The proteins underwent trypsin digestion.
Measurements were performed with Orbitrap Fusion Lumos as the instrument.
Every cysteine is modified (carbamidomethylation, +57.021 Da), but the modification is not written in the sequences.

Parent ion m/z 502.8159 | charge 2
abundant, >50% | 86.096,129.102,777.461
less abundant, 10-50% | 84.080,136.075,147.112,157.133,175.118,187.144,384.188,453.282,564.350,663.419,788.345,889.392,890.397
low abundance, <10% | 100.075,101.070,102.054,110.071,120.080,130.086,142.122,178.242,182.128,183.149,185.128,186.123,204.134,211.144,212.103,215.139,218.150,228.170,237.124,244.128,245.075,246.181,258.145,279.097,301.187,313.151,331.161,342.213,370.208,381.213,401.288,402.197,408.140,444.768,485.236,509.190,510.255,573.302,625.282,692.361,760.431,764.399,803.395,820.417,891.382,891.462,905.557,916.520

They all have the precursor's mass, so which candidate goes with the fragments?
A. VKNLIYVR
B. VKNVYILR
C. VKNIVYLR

Option B: VKNVYILR. b and y ions that find a matching peak: 7 for A, 9 for B and 7 for C.

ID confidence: very high
Labelled peaks:
K-NH3 immonium: 84.080
L/I immonium: 86.096
Y immonium: 136.075
y1: 175.118
b2-NH3: 211.144
b2: 228.170
b3: 342.213
y3: 401.288
y7-NH3^2: 444.768
y7^2: 453.282
y4: 564.350
y5: 663.419
y6-NH3: 760.431
y6: 777.461
y7: 905.557
Probably co-isolated: ITYDEYAK (2+), giving y1 147.112, b2 215.139, y2 218.150, y3 381.213, y4 510.255, y5 625.282, y6 788.345, y7 889.392